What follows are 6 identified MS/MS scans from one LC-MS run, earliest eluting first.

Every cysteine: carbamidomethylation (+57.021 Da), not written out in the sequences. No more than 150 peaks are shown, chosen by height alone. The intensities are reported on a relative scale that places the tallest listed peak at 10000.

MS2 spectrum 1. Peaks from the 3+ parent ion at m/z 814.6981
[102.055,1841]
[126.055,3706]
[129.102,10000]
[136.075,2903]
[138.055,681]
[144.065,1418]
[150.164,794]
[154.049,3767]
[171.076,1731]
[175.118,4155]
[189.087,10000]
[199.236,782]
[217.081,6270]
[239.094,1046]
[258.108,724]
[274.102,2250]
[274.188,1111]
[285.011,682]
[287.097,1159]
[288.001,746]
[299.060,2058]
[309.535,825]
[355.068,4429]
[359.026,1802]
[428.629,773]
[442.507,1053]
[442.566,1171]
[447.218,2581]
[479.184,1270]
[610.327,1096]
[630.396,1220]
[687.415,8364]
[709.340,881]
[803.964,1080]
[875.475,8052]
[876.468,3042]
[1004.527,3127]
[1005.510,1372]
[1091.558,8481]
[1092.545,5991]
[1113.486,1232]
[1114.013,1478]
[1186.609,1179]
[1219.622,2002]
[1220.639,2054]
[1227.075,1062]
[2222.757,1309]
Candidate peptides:
* SEGNDNGEQEYKSEGMGSGVIVR | 0.90
Peak identities:
ion	m/z
a2	189.087
y11	1091.558
y7	687.415
y9	875.475
b2	217.081
y1	175.118
y10	1004.527
Imm-Y	136.075
b3	274.102
y12	1219.622
Imm-E	102.055
y21^2+	1113.486
y6	630.396
GND internal	287.097
y2	274.188
y12^2+	610.327
EQ internal	258.108

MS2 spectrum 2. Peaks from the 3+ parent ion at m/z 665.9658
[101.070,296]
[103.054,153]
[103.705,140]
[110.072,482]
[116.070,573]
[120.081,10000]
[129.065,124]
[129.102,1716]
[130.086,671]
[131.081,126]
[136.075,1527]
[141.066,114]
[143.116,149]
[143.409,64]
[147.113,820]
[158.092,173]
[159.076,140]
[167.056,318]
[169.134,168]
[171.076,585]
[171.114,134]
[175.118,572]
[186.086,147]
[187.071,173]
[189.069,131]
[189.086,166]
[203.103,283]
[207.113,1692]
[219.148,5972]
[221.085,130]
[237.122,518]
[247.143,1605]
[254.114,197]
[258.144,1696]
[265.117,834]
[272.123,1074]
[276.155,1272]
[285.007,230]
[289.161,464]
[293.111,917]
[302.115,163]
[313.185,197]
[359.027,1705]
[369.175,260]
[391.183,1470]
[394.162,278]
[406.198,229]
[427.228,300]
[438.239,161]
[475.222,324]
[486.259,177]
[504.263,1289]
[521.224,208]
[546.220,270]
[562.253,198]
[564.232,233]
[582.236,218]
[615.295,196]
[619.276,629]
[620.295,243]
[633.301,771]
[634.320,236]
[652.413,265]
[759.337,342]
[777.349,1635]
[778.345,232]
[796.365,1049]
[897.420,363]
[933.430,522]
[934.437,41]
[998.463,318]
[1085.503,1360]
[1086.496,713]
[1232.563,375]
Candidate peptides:
* STMAGQGDALMGVGTGSGENR | 0.90
Peak identities:
ion	m/z
y8	777.349
y6	619.276
b2-H2O	171.076
y1	175.118
y10	933.430
y2	289.161
y8-H2O	759.337
y4	475.222
Imm-Q	101.070
y8 isotope	778.345
y5	562.253
y1-NH3	158.092
b2	189.086
b3-H2O	302.115
y10 isotope	934.437

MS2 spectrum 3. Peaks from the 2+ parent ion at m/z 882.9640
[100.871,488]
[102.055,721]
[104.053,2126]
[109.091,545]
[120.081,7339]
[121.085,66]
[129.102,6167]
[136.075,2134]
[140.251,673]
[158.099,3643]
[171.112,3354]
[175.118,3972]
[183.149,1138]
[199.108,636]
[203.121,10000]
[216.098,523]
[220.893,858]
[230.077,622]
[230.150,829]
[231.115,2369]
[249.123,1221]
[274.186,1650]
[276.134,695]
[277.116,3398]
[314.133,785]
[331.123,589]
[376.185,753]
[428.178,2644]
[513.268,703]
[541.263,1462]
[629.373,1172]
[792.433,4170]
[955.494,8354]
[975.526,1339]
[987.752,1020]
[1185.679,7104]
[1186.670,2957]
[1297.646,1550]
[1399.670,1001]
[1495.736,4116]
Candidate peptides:
* IGVPTDNIYYNGALVR | 0.99
Peak identities:
ion	m/z
y8	955.494
y7	792.433
y13	1495.736
y1	175.118
b2	171.112
PTDN internal	428.178
Imm-Y	136.075
y2	274.186
y11	1297.646
PTDNI internal	541.263
y6	629.373
PTD internal	314.133
TDN internal	331.123

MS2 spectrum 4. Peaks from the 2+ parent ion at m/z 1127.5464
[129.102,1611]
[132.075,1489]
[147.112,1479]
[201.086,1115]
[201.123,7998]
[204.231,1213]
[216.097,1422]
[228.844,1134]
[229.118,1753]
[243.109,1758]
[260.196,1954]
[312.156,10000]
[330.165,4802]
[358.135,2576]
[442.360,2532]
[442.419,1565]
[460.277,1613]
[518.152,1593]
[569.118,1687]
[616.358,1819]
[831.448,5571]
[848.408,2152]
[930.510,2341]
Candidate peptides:
* DLTVNQDYM(+15.99)DLVNTGVAELK | 0.90
Peak identities:
ion	m/z
b3-H2O	312.156
a2	201.123
y8	831.448
b3	330.165
NQD internal	358.135
y9	930.510
y2	260.196
y6	616.358
NQ internal	243.109
b2	229.118
y4	460.277
y1-H2O	129.102
y1	147.112
NT internal	216.097
AE internal	201.086

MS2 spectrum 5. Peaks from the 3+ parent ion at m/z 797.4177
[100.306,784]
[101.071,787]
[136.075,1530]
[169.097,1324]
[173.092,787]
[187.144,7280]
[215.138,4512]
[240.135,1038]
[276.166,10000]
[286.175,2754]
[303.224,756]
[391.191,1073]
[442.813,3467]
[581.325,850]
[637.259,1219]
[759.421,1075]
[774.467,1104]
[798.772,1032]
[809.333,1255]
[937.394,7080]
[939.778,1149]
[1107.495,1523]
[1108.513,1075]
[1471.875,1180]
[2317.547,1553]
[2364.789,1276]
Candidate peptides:
* TLAAYPAALQGILAVGATAMDDTR | 0.90
Peak identities:
ion	m/z
y2	276.166
a2	187.144
y9	937.394
b2	215.138
b3	286.175
Imm-Y	136.075
y11	1107.495
PA internal	169.097
y7	809.333
y5	637.259
y3	391.191
PAA internal	240.135
Imm-Q	101.071
AT internal	173.092

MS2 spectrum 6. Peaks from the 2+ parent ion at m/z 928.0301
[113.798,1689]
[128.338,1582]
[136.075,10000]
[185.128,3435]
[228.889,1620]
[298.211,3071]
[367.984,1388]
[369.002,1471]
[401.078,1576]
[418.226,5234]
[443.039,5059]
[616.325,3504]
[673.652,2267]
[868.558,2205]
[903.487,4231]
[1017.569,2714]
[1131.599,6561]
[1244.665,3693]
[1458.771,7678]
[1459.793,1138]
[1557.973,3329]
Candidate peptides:
* LALVDVLDLAQTEVLSR | 0.90
Peak identities:
ion	m/z
y13	1458.771
y10	1131.599
y8	903.487
y11	1244.665
b2	185.128
b3	298.211

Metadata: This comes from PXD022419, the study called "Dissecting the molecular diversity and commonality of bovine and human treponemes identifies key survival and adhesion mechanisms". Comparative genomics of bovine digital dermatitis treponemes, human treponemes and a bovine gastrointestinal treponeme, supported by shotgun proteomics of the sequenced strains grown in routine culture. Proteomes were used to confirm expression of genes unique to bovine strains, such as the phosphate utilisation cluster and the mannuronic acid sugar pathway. Sample details: material: cell pellet. Peptides were generated by digestion with trypsin. Instrument of acquisition: Q Exactive.